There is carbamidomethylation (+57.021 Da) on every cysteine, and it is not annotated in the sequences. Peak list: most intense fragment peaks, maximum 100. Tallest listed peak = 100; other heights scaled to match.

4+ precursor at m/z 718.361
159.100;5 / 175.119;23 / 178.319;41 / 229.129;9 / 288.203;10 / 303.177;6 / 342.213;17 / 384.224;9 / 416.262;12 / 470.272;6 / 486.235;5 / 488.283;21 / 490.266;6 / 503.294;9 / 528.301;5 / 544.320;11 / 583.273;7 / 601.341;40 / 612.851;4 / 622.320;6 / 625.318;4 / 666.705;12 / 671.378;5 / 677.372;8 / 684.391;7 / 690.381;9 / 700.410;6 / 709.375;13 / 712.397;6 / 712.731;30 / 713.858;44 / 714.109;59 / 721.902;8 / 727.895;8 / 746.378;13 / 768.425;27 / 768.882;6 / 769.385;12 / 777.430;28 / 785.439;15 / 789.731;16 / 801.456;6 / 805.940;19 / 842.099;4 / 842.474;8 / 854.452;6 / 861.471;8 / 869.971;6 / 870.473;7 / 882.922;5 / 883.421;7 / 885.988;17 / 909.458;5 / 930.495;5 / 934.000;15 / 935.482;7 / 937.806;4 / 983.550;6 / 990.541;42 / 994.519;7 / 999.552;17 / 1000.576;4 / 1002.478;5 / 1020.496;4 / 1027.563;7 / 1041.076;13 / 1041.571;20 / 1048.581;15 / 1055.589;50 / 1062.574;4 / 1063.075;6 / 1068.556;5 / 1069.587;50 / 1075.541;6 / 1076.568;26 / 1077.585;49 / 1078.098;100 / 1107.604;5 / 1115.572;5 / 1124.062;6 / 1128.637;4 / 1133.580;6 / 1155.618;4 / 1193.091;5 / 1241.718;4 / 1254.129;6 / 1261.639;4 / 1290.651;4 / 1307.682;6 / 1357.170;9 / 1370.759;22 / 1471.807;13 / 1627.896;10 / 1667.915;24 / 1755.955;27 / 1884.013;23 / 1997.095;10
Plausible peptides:
1. EFAGVTTVATLQDKVEYYVDHTIDR [highly likely]
Modified residues: none
Formula: C128H196N32O43
Monoisotopic mass: 2869.4134 Da
Explained intensity: 17%
Order not fixed by the main ion series: E1-A3, G4-T6, T7-T10, Q12-D13, K14-E16, Y18-D20, H21-D24
What each peak is: y1 +R at 175.12, y12++ at 769.39, y19++ at 1133.58, z1 +R at 159.10, z5 at 625.32, z8 +YVD at 1002.48, z9++ +Y at 583.27, z14++ at 882.92, z22++ at 1254.13, c6 at 622.32, c10 at 994.52, c11 +L at 1107.60, c17++ at 935.48, c20++ +YVD at 1124.06, c24++ at 1357.17, b5-H2O at 486.24, prec-H2O++++ at 713.86, prec-NH3++++ at 714.11, z14++ 13C at 883.42
Probably mixed in: GVNLSQITGLAGLETVGQQLR, 3+, precursor 718.74. Ions: y2 at 288.20, b4 at 384.22, y3 at 416.26, y4 at 544.32, y5 at 601.34, y6 at 700.41, b7 at 712.40, y7 at 801.46, b9 at 870.47, y8 at 930.50, b10 at 983.55

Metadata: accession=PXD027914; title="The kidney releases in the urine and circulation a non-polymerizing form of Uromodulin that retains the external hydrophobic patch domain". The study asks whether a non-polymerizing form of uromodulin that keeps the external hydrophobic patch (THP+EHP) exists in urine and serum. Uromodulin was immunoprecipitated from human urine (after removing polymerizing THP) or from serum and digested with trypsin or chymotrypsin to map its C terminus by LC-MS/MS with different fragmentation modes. Sample conditions: organism: Homo sapiens; method: Orbitrap Fusion Lumos, trypsin digest, EThcD. Cleaved with trypsin. Fragmentation mode: EThcD.